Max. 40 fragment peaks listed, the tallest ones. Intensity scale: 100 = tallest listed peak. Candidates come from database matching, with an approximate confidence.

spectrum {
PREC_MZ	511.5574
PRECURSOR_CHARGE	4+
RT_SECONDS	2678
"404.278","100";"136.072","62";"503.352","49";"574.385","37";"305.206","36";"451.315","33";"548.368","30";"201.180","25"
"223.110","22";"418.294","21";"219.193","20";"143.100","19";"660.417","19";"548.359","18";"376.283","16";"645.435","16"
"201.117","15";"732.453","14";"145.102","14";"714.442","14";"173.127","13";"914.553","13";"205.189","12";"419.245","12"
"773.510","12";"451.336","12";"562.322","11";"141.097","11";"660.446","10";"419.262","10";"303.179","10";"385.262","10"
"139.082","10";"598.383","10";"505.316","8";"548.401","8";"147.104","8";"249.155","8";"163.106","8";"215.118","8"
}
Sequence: [iTRAQ8plex]-VVAASLSYLTDAPK[iTRAQ8plex] 0.99
PTMs: an iTRAQ 8-plex tag on the N-terminus and an iTRAQ 8-plex tag on K14 | Chemical formula: C79[13C]14H155N21[15N]2O27 | Calculated monoisotopic mass: 2042.1873 Da | Mass error: +6.4 ppm | Share of listed intensity explained: 39% | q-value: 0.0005 | Observed mass: 2042.200 Da | Order not shown by the fragments: A4-S5, L6-A12
Ions assigned: 376.283: a1 | 404.278: b1 | 451.315: y1 | 503.352: b2 | 548.368: y2 | 574.385: b3 | 714.442: b5-H2O | 732.453: b5 | 914.553: b7-H2O

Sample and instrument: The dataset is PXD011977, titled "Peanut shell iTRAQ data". Source organism: Arachis hypogaea. Experimental condition: run type: fraction series; material: shell; extract: high-pH reversed-phase peptide fraction; itraq channels: mixed treatment conditions. Cleavage enzyme: trypsin. Spectra from TripleTOF 5600.